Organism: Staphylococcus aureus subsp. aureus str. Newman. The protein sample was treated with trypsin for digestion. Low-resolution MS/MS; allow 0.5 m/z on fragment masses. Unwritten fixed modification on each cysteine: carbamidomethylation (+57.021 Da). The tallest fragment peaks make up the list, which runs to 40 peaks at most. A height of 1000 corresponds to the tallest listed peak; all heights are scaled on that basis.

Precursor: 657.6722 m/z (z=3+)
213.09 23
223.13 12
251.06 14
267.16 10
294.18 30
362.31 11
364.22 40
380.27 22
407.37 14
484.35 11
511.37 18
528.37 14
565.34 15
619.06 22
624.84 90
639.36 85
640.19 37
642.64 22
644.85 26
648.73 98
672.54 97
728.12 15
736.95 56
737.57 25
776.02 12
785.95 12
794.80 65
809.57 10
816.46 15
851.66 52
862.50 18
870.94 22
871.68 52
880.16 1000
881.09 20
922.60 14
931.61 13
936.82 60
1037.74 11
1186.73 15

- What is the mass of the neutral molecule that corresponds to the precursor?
  The calculation (m/z − 1.00728) × 3 returns 1969.995 Da.

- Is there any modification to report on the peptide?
  No, none.

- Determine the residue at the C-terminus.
  Residue: lysine (K).

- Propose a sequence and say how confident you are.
  1. VLGNDEPTTIDTANSKPAK	99%

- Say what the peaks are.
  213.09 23 [b2]
223.13 12 [unassigned]
251.06 14 [unassigned]
267.16 10 [unassigned]
294.18 30 [unassigned]
362.31 11 [unassigned]
364.22 40 [unassigned]
380.27 22 [unassigned]
407.37 14 [unassigned]
484.35 11 [unassigned]
511.37 18 [unassigned]
528.37 14 [unassigned]
565.34 15 [unassigned]
619.06 22 [unassigned]
624.84 90 [y18 3+]
639.36 85 [unassigned]
640.19 37 [unassigned]
642.64 22 [unassigned]
644.85 26 [unassigned]
648.73 98 [unassigned]
672.54 97 [y13 2+]
728.12 15 [unassigned]
736.95 56 [y14 2+]
737.57 25 [unassigned]
776.02 12 [unassigned]
785.95 12 [unassigned]
794.80 65 [y15 2+]
809.57 10 [unassigned]
816.46 15 [unassigned]
851.66 52 [y16 2+]
862.50 18 [unassigned]
870.94 22 [y17-H2O 2+]
871.68 52 [unassigned]
880.16 1000 [y17 2+]
881.09 20 [unassigned]
922.60 14 [unassigned]
931.61 13 [unassigned]
936.82 60 [y18 2+]
1037.74 11 [unassigned]
1186.73 15 [unassigned]

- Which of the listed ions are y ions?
  y13, y14, y15, y16, y17 and y18.

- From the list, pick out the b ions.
  b2.

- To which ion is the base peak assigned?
  The signal at m/z 880.16 corresponds to y17 2+, namely the last 17 residues (GNDEPTTIDTANSKPAK), charge 2+.